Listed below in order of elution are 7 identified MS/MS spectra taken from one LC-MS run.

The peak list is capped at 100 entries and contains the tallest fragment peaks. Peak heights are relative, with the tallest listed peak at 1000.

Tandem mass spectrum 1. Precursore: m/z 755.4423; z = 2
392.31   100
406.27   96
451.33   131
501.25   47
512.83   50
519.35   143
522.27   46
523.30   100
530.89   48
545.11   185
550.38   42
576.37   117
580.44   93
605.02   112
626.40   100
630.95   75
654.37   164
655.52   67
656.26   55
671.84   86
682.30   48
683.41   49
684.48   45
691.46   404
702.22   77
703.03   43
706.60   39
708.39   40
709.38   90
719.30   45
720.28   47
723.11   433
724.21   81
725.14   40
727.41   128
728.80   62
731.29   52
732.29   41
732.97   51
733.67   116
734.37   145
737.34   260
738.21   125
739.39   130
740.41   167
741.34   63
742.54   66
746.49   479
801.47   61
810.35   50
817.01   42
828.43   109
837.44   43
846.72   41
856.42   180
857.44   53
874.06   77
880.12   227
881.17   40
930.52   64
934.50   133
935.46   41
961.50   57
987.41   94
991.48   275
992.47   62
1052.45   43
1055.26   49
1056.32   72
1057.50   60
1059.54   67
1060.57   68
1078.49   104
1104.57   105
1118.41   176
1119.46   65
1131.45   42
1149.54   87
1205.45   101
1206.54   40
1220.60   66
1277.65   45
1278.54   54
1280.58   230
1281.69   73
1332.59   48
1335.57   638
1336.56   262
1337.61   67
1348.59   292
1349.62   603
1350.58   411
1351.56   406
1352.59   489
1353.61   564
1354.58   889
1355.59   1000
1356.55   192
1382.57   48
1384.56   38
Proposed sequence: (+304.21)-TLGPGAEEK(+304.21)
Confidence in the match: high
Could also be: -
Mods: a TMTpro tag on the N-terminus and a TMTpro tag on K9; Elemental formula: C54[13C]14H114N12[15N]4O21; Monoisotopic mass: 1508.8696 Da; Organism: Homo sapiens
Peak assignments:
m/z 451.33: y_1
m/z 580.44: y_2
m/z 709.38: y_3
m/z 837.44: y_5
m/z 934.50: y_6
m/z 991.48: y_7
m/z 1104.57: y_8
m/z 406.27: b_1
m/z 519.35: b_2
m/z 576.37: b_3
m/z 801.47: b_6
m/z 930.52: b_7
m/z 1059.54: b_8
m/z 501.25: b_2-H2O
m/z 746.49: prec-H2O^2
m/z 935.46: y_6 iso1
m/z 992.47: y_7 iso1

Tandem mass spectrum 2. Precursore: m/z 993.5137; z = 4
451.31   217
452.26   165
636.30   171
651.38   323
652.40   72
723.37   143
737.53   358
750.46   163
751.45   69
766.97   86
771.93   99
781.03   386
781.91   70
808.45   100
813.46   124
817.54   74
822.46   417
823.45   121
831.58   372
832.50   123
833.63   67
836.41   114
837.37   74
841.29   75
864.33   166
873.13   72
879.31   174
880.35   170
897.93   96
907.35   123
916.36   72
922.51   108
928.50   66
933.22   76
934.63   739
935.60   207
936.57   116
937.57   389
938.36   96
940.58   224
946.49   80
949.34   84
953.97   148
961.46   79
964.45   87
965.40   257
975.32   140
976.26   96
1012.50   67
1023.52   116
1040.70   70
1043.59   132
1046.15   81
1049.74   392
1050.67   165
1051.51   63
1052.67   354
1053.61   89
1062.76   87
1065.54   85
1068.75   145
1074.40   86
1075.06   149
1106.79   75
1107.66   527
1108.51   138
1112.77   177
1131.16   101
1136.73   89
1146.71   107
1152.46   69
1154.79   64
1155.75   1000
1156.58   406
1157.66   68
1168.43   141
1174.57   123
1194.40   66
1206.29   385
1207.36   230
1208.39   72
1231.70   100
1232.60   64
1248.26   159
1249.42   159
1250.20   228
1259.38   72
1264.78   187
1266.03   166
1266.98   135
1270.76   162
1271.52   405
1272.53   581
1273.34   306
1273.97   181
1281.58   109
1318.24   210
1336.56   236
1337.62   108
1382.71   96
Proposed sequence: (+304.21)-SEDSIAGSGVEHSTPDTEPGK(+304.21)EESWVSIK(+304.21)
Confidence in the match: very high
Could also be: -
Mods: a TMTpro tag on the N-terminus, a TMTpro tag on K21 and a TMTpro tag on K29; Elemental formula: C153[13C]21H275N37[15N]6O61; Monoisotopic mass: 3970.0265 Da; Organism: Homo sapiens
Peak assignments:
m/z 451.31: y_1
m/z 651.38: y_3
m/z 750.46: y_4
m/z 1023.52: y_6
m/z 1152.46: y_7
m/z 1281.58: y_8
m/z 1049.74: y_13^2
m/z 1155.75: y_15^2
m/z 1206.29: y_16^2
m/z 1318.24: y_18^2
m/z 1382.71: y_19^2
m/z 636.30: b_3
m/z 723.37: b_4
m/z 836.41: b_5
m/z 907.35: b_6
m/z 964.45: b_7
m/z 1336.56: b_11
m/z 737.53: b_12^2
m/z 781.03: b_13^2
m/z 831.58: b_14^2
m/z 937.57: b_16^2
m/z 1052.67: b_18^2
m/z 946.49: b_7-H2O
m/z 822.46: b_14-H2O^2
m/z 928.50: b_16-H2O^2
m/z 1043.59: b_18-H2O^2
m/z 652.40: y_3 iso1
m/z 751.45: y_4 iso1
m/z 837.37: b_5 iso1
m/z 1337.62: b_11 iso1

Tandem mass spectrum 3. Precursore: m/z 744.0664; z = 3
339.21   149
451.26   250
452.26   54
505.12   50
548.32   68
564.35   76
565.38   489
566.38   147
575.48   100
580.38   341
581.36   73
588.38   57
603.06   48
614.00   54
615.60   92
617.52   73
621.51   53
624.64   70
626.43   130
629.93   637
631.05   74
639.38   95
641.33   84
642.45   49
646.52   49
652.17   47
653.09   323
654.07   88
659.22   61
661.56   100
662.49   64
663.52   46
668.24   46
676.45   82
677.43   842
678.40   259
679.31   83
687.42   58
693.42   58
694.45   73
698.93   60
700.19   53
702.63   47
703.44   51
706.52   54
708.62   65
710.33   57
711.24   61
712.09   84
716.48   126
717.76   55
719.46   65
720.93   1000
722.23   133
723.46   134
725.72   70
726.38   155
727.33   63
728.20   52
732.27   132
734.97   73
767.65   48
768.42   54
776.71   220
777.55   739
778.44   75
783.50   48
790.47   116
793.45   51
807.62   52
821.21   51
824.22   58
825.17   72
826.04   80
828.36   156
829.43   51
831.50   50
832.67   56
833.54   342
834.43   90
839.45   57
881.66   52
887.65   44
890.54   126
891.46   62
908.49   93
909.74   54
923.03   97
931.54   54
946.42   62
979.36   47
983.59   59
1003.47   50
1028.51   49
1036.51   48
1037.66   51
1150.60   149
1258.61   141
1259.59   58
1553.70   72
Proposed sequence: (+304.21)-LENEPDFQYIPEK(+304.21)
Confidence in the match: very high
Could also be: -
Mods: a TMTpro tag on the N-terminus and a TMTpro tag on K13; Elemental formula: C90[13C]14H158N18[15N]4O31; Monoisotopic mass: 2229.1814 Da; Organism: Homo sapiens
Peak assignments:
m/z 451.26: y_1
m/z 580.38: y_2
m/z 677.43: y_3
m/z 339.21: y_3^2
m/z 575.48: b_7^2
m/z 639.38: b_8^2
m/z 1553.70: b_10
m/z 777.55: b_10^2
m/z 826.04: b_11^2
m/z 890.54: b_12^2
m/z 833.54: y_11-H2O^2
m/z 712.09: b_9-H2O^2 or y_9-H2O^2
m/z 720.93: y_9^2 or b_9^2
m/z 790.47: y_4 or b_4
m/z 452.26: y_1 iso1
m/z 581.36: y_2 iso1
m/z 678.40: y_3 iso1

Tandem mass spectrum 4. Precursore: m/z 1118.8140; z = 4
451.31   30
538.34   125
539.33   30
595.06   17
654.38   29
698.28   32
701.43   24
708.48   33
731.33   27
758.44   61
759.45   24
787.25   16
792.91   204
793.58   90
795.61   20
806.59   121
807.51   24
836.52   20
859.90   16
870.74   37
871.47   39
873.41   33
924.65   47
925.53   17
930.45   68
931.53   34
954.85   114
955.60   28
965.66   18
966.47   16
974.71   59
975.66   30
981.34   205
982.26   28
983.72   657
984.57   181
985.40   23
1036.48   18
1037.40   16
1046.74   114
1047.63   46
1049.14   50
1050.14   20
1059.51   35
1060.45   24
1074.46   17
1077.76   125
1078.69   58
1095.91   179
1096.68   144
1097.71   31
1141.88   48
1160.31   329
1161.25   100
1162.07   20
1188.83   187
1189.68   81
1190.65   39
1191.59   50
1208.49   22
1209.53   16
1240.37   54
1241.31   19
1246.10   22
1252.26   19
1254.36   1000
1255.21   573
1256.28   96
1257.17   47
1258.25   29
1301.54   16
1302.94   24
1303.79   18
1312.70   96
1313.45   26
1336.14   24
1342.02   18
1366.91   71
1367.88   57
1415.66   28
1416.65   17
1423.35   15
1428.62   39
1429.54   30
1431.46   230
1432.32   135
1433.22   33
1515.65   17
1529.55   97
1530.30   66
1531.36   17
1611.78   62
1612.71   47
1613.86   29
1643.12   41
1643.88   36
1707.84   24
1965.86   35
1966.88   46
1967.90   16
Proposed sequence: (+304.21)-YVSSEGTEK(+304.21)EEIMVQGMPQEPVNIEEGDGYSK(+304.21)
Confidence in the match: very high
Could also be: -
Mods: a TMTpro tag on the N-terminus, a TMTpro tag on K9 and a TMTpro tag on K32; Elemental formula: C175[13C]21H310N40[15N]6O67S2; Monoisotopic mass: 4471.2232 Da; Organism: Homo sapiens
Peak assignments:
m/z 451.31: y_1
m/z 538.34: y_2
m/z 701.43: y_3
m/z 758.44: y_4
m/z 873.41: y_5
m/z 930.45: y_6
m/z 1059.51: y_7
m/z 1415.66: y_10
m/z 708.48: y_10^2
m/z 1611.78: y_12
m/z 806.59: y_12^2
m/z 1965.86: y_15
m/z 983.72: y_15^2
m/z 1049.14: y_16^2
m/z 1077.76: y_17^2
m/z 654.38: b_3
m/z 795.61: b_9^2
m/z 924.65: b_11^2
m/z 981.34: b_12^2
m/z 1046.74: b_13^2
m/z 1095.91: b_14^2
m/z 1160.31: b_15^2
m/z 1188.83: b_16^2
m/z 1254.36: b_17^2
m/z 1366.91: b_19^2
m/z 1431.46: b_20^2
m/z 1529.55: b_22^2
m/z 1643.12: b_24^2
m/z 759.45: y_4 iso1
m/z 931.53: y_6 iso1
m/z 1060.45: y_7 iso1
m/z 1416.65: y_10 iso1
m/z 1612.71: y_12 iso1
m/z 1966.88: y_15 iso1

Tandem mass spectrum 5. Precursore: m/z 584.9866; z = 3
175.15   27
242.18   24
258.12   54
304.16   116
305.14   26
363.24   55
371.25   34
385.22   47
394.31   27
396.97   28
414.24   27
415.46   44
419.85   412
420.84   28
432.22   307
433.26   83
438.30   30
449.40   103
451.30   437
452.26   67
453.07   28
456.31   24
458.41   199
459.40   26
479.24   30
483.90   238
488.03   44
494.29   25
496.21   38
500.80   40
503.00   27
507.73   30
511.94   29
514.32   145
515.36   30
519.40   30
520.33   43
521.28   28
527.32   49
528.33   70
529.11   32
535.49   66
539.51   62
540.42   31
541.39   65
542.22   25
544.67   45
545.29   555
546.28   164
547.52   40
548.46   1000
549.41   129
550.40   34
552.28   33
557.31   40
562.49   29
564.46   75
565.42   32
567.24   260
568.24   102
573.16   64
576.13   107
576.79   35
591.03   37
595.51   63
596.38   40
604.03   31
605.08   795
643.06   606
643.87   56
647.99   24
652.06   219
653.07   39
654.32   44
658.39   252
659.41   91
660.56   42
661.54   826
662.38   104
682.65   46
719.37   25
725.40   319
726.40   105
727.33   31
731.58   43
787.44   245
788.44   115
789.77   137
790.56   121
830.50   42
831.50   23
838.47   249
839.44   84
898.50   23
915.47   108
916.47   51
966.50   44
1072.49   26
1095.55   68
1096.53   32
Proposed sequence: (+304.21)-YADALQEIIQER
Confidence in the match: very high
Could also be: -
Mods: a TMTpro tag on the N-terminus; Elemental formula: C71[13C]7H126N18[15N]2O25; Monoisotopic mass: 1751.9379 Da; Organism: Homo sapiens
Peak assignments:
m/z 175.15: y_1
m/z 304.16: y_2
m/z 432.22: y_3
m/z 545.29: y_4
m/z 658.39: y_5
m/z 787.44: y_6
m/z 394.31: y_6^2
m/z 915.47: y_7
m/z 458.41: y_7^2
m/z 643.06: y_11^2
m/z 654.32: b_3
m/z 838.47: b_5
m/z 419.85: b_5^2
m/z 966.50: b_6
m/z 483.90: b_6^2
m/z 1095.55: b_7
m/z 548.46: b_7^2
m/z 605.08: b_8^2
m/z 661.54: b_9^2
m/z 789.77: b_11^2
m/z 414.24: y_3-H2O
m/z 527.32: y_4-H2O
m/z 449.40: y_7-H2O^2
m/z 725.40: b_4 or b_10^2
m/z 433.26: y_3 iso1
m/z 546.28: y_4 iso1
m/z 659.41: y_5 iso1
m/z 788.44: y_6 iso1
m/z 839.44: b_5 iso1
m/z 916.47: y_7 iso1
m/z 1096.53: b_7 iso1

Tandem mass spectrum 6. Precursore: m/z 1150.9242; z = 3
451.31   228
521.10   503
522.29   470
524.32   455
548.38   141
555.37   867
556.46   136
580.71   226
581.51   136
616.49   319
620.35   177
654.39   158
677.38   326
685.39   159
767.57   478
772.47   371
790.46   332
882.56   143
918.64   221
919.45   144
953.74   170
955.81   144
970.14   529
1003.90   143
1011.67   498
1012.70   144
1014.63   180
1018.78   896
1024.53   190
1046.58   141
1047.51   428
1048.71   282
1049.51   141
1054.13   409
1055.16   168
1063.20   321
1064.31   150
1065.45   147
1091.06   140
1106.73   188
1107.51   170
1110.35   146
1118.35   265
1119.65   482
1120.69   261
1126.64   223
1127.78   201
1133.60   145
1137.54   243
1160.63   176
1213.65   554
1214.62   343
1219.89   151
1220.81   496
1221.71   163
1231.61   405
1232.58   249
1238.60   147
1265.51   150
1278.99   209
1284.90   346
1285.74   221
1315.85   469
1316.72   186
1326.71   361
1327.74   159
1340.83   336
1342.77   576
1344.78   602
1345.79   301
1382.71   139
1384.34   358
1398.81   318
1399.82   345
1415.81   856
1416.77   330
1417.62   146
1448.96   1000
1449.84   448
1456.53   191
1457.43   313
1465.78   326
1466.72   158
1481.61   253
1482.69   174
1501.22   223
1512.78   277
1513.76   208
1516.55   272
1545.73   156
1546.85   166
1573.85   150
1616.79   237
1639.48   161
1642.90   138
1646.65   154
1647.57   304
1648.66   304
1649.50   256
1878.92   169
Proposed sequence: (+304.21)-DAEGLQELALAPC(+57.02)HEWLSDEDLVPVLAR
Confidence in the match: very high
Could also be: -
Mods: a TMTpro tag on the N-terminus and carbamidomethylation on C13; Elemental formula: C146[13C]7H241N37[15N]2O49S; Monoisotopic mass: 3449.7462 Da; Organism: Homo sapiens
Peak assignments:
m/z 555.37: y_5
m/z 654.39: y_6
m/z 767.57: y_7
m/z 882.56: y_8
m/z 1011.67: y_9
m/z 1126.64: y_10
m/z 1213.65: y_11
m/z 1326.71: y_12
m/z 1512.78: y_13
m/z 1018.78: y_17^2
m/z 1054.13: y_18^2
m/z 1516.55: y_27^2
m/z 620.35: b_3
m/z 677.38: b_4
m/z 790.46: b_5
m/z 918.64: b_6
m/z 1047.51: b_7
m/z 1160.63: b_8
m/z 1231.61: b_9
m/z 1344.78: b_10
m/z 1415.81: b_11
m/z 1063.20: b_16^2
m/z 1119.65: b_17^2
m/z 1220.81: b_19^2
m/z 1342.77: b_21^2
m/z 1448.96: b_23^2
m/z 1546.85: b_25^2
m/z 772.47: b_5-H2O
m/z 970.14: y_16^2 or b_15^2
m/z 556.46: y_5 iso1
m/z 919.45: b_6 iso1
m/z 1012.70: y_9 iso1
m/z 1048.71: b_7 iso1
m/z 1127.78: y_10 iso1
m/z 1214.62: y_11 iso1
m/z 1232.58: b_9 iso1
m/z 1345.79: b_10 iso1
m/z 1416.77: b_11 iso1
m/z 1513.76: y_13 iso1

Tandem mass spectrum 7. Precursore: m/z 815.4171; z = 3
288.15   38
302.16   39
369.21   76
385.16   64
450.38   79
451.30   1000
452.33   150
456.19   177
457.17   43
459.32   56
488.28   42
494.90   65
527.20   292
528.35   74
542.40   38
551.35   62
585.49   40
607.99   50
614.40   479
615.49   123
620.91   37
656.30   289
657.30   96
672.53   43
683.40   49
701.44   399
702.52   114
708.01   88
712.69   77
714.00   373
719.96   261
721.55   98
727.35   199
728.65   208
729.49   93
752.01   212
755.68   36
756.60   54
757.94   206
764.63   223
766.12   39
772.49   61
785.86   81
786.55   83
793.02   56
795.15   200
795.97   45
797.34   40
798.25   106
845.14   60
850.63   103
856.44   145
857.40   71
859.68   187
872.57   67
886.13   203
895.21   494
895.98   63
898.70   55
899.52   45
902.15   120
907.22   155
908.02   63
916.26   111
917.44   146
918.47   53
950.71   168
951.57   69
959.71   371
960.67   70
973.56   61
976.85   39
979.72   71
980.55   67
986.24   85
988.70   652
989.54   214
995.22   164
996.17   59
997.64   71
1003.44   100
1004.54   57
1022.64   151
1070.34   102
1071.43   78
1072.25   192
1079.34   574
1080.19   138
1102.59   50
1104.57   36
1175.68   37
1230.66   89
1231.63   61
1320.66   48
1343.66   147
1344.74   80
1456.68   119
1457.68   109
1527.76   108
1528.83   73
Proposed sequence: (+42.01)-MNPAAEAEFNILLATDSYK(+304.21)
Confidence in the match: very high
Could also be: -
Mods: acetylation on the N-terminus and a TMTpro tag on K19; Elemental formula: C103[13C]7H171N23[15N]2O35S; Monoisotopic mass: 2443.2266 Da; Organism: Homo sapiens
Peak assignments:
m/z 451.30: y_1
m/z 614.40: y_2
m/z 701.44: y_3
m/z 917.44: y_5
m/z 459.32: y_5^2
m/z 494.90: y_6^2
m/z 551.35: y_7^2
m/z 607.99: y_8^2
m/z 721.55: y_10^2
m/z 795.15: y_11^2
m/z 859.68: y_12^2
m/z 895.21: y_13^2
m/z 959.71: y_14^2
m/z 995.22: y_15^2
m/z 1079.34: y_17^2
m/z 288.15: b_2
m/z 385.16: b_3
m/z 456.19: b_4
m/z 527.20: b_5
m/z 656.30: b_6
m/z 727.35: b_7
m/z 856.44: b_8
m/z 1003.44: b_9
m/z 1230.66: b_11
m/z 1343.66: b_12
m/z 672.53: b_12^2
m/z 1456.68: b_13
m/z 1527.76: b_14
m/z 764.63: b_14^2
m/z 872.57: b_16^2
m/z 916.26: b_17^2
m/z 997.64: b_18^2
m/z 683.40: y_3-H2O
m/z 850.63: y_12-H2O^2
m/z 886.13: y_13-H2O^2
m/z 950.71: y_14-H2O^2
m/z 986.24: y_15-H2O^2
m/z 719.96: b_13-H2O^2
m/z 988.70: b_18-H2O^2 or y_6
m/z 452.33: y_1 iso1
m/z 457.17: b_4 iso1
m/z 528.35: b_5 iso1
m/z 615.49: y_2 iso1
m/z 657.30: b_6 iso1
m/z 702.52: y_3 iso1
m/z 857.40: b_8 iso1
m/z 918.47: y_5 iso1
m/z 1004.54: b_9 iso1
m/z 1231.63: b_11 iso1
m/z 1344.74: b_12 iso1
m/z 1457.68: b_13 iso1
m/z 1528.83: b_14 iso1

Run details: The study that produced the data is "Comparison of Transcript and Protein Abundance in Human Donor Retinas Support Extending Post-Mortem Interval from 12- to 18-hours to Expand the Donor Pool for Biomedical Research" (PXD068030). Species: Homo sapiens. Conditions of this sample: material: retina (macular punch inferior to fovea); mixed in multiplex: post-mortem interval 12 h and 18 h, 7 donors; fraction: high pH fraction 22% acetonitrile. The digesting enzyme was trypsin. Run on Orbitrap Eclipse, fragmented with CID. Fragment tolerance: 0.5 m/z.